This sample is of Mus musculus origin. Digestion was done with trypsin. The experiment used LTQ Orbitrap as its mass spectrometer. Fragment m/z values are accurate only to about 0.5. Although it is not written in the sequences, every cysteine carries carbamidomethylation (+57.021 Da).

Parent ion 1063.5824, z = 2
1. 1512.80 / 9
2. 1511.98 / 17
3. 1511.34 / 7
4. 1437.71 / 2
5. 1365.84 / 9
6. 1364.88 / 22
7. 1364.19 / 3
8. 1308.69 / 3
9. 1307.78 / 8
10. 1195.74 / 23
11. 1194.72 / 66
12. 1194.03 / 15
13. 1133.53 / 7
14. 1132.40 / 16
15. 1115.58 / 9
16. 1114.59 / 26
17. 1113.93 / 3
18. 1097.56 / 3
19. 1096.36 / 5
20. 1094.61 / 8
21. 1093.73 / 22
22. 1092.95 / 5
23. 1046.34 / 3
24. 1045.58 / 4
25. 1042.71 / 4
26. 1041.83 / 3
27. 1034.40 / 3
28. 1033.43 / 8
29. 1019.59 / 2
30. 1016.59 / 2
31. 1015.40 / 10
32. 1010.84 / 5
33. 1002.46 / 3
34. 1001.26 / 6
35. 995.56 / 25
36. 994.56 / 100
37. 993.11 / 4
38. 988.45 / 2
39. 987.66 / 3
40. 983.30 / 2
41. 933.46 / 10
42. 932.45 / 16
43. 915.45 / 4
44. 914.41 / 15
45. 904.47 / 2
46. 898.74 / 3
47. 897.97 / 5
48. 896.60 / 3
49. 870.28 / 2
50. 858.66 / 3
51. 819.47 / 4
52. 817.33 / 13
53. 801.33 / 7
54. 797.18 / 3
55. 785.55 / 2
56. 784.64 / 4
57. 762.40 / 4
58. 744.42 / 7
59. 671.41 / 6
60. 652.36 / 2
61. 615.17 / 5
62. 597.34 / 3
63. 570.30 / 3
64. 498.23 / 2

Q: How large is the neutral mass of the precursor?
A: 2125.150 Da, obtained as 2 × (m/z − 1.00728).

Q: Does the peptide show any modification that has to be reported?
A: Yes, list a heavy SILAC label on K21.

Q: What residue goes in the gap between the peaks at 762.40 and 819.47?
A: The distance between the peaks is 57.07, which fits the residue mass of glycine (G), 57.02.

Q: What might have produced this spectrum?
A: LTGEDVFGITVPLITSTTGAK(+6.02)
Confidence: very high, 99%

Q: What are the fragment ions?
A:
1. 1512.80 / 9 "y15 13C"
2. 1511.98 / 17 "y15"
3. 1511.34 / 7 "?"
4. 1437.71 / 2 "b14-H2O"
5. 1365.84 / 9 "y14 13C"
6. 1364.88 / 22 "y14"
7. 1364.19 / 3 "?"
8. 1308.69 / 3 "y13 13C"
9. 1307.78 / 8 "y13"
10. 1195.74 / 23 "y12 13C"
11. 1194.72 / 66 "y12"
12. 1194.03 / 15 "?"
13. 1133.53 / 7 "b11 13C"
14. 1132.40 / 16 "b11"
15. 1115.58 / 9 "b11-H2O 13C"
16. 1114.59 / 26 "b11-H2O"
17. 1113.93 / 3 "?"
18. 1097.56 / 3 "?"
19. 1096.36 / 5 "?"
20. 1094.61 / 8 "y11 13C"
21. 1093.73 / 22 "y11"
22. 1092.95 / 5 "?"
23. 1046.34 / 3 "?"
24. 1045.58 / 4 "?"
25. 1042.71 / 4 "?"
26. 1041.83 / 3 "?"
27. 1034.40 / 3 "b10 13C"
28. 1033.43 / 8 "b10"
29. 1019.59 / 2 "?"
30. 1016.59 / 2 "b10-H2O 13C"
31. 1015.40 / 10 "b10-H2O"
32. 1010.84 / 5 "?"
33. 1002.46 / 3 "?"
34. 1001.26 / 6 "?"
35. 995.56 / 25 "y10 13C"
36. 994.56 / 100 "y10"
37. 993.11 / 4 "?"
38. 988.45 / 2 "?"
39. 987.66 / 3 "?"
40. 983.30 / 2 "?"
41. 933.46 / 10 "b9 13C"
42. 932.45 / 16 "b9"
43. 915.45 / 4 "b9-H2O 13C"
44. 914.41 / 15 "b9-H2O"
45. 904.47 / 2 "a9"
46. 898.74 / 3 "?"
47. 897.97 / 5 "?"
48. 896.60 / 3 "?"
49. 870.28 / 2 "?"
50. 858.66 / 3 "?"
51. 819.47 / 4 "b8"
52. 817.33 / 13 "?"
53. 801.33 / 7 "b8-H2O"
54. 797.18 / 3 "?"
55. 785.55 / 2 "y8 13C"
56. 784.64 / 4 "y8"
57. 762.40 / 4 "b7"
58. 744.42 / 7 "b7-H2O"
59. 671.41 / 6 "y7"
60. 652.36 / 2 "?"
61. 615.17 / 5 "b6"
62. 597.34 / 3 "b6-H2O"
63. 570.30 / 3 "y6"
64. 498.23 / 2 "b5-H2O"

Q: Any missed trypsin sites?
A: No missed cleavages.